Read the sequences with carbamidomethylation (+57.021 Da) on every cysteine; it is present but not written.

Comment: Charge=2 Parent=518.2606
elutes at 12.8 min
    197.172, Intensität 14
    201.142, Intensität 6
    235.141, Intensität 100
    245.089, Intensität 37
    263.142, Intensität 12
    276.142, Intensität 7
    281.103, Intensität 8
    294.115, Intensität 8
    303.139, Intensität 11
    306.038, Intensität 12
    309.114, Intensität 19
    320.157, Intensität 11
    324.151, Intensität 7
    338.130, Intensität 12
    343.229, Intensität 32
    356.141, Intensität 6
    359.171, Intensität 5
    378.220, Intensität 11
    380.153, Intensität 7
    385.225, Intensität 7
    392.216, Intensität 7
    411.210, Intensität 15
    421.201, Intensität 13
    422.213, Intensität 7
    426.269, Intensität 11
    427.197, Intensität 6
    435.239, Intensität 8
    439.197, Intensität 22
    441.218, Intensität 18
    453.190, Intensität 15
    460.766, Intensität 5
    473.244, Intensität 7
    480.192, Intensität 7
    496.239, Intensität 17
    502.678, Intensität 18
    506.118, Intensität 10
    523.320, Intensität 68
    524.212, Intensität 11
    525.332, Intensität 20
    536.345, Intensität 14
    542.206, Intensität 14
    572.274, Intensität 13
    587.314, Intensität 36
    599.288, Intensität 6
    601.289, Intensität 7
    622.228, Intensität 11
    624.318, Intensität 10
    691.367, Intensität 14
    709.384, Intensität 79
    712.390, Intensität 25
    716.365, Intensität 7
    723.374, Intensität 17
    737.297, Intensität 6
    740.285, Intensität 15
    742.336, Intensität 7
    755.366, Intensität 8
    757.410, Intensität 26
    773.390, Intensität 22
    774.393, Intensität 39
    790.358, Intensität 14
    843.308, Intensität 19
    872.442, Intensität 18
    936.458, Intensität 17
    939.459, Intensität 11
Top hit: VYGEPM(+15.99)PVK
Posterior probability: 0.98
Calculated mass: 1034.5107 Da
Precursor error: -3.9 ppm
Matched intensity: 27%
Bonds covered: 6 of 8
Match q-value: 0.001
Stretches of unproven order: P5-M6, V8-K9
Peak identities: 343.229 -> y3 +PVK | 587.314 -> y5 +PM(+15.99) | 716.365 -> y6 +E | 773.390 -> y7 +G | 936.458 -> y8 +Y | 263.142 -> b2 +VY | 320.157 -> b3 +G | 790.358 -> b7 | 426.269 -> y4-CH4SO | 473.244 -> y4-NH3 | 755.366 -> y7-H2O | 235.141 -> a2 | 441.218 -> internal-PM(+15.99)PV

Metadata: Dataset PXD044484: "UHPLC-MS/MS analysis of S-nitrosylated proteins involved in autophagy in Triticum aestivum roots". Species sampled: Triticum aestivum. Sample conditions: strain: Kazanskaya Yubileinaya; material: root tips; extract: water-soluble proteins, in-gel trypsin digest of excised gel band. Proteolysis was carried out with trypsin. The peptides were measured on timsTOF Pro 2.